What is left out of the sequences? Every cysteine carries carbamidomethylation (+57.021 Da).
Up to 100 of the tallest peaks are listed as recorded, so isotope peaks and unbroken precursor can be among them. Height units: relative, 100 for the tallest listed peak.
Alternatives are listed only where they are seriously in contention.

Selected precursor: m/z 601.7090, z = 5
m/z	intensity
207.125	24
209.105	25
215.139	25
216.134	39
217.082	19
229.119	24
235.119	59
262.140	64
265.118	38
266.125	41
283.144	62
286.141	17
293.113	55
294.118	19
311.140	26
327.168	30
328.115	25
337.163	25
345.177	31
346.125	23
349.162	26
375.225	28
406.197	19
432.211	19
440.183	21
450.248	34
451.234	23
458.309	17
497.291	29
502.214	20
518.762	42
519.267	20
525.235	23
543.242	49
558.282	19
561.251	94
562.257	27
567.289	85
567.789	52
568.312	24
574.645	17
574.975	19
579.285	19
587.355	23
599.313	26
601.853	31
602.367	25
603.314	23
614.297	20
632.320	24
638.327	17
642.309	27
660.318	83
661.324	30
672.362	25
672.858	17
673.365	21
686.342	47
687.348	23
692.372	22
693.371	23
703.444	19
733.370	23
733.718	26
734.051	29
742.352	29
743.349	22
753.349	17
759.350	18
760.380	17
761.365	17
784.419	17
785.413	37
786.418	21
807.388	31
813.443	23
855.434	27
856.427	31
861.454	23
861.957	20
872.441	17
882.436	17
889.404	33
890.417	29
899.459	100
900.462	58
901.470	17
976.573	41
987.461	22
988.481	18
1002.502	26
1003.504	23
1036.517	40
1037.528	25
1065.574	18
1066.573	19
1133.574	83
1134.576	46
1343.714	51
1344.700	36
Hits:
- SKESEVFYELAHQLPLPHNVSSHLDK	confident
Modified residues: none | Calculated monoisotopic mass: 3003.5090 Da | Bond coverage: 16 of 25 | Measured neutral mass: 3003.509 Da | Stretches of unproven order: S1-K2, Y8-A11, H12-L14, P15-L16, S22-H23, D25-K26
Ion assignments:
262.140 y2 +DK
375.225 y3 +L
599.313 y5 +SH
686.342 y6 +S
785.413 y7 +V
899.459 y8 +N
1036.517 y9 +H
518.762 y9++
1133.574 y10 +P
567.289 y10++
1343.714 y12 +PL
672.362 y12++
861.454 y15++ +HQL
574.645 y15+++
733.370 y19+++
216.134 b2 +SK
345.177 b3 +E
432.211 b4 +S
561.251 b5 +E
660.318 b6 +V
807.388 b7 +F
642.309 b11++
882.436 y8-NH3
558.282 y10-H2O++
784.419 y14-NH3++
327.168 b3-H2O
543.242 b5-H2O
207.125 PH-CO internal
209.105 AH internal
217.082 ES internal
229.119 EV internal
235.119 PH internal
265.118 YE-CO internal
266.125 HQ internal
283.144 FY-CO internal
293.113 YE internal
311.140 FY internal
328.115 ESE-H2O internal
337.163 AHQ internal
346.125 ESE internal
349.162 PHN internal
406.197 YEL internal
440.183 FYE internal
450.248 LAHQ internal
451.234 ELAH internal
294.118 YE internal M+1
519.267 y9++ M+1
562.257 b5 M+1
567.789 y10++ M+1
574.975 y15+++ M+1
661.324 b6 M+1
672.858 y12++ M+1
673.365 y12++ M+2
687.348 y6 M+1
786.418 y7 M+1
861.957 y15++ M+1
900.462 y8 M+1
901.470 y8 M+2
1037.528 y9 M+1
1134.576 y10 M+1

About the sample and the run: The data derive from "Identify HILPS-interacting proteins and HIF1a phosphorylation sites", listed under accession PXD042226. The analysed material came from Homo sapiens. The digestion used trypsin. The instrument in this experiment was Q Exactive; ions were fragmented by HCD.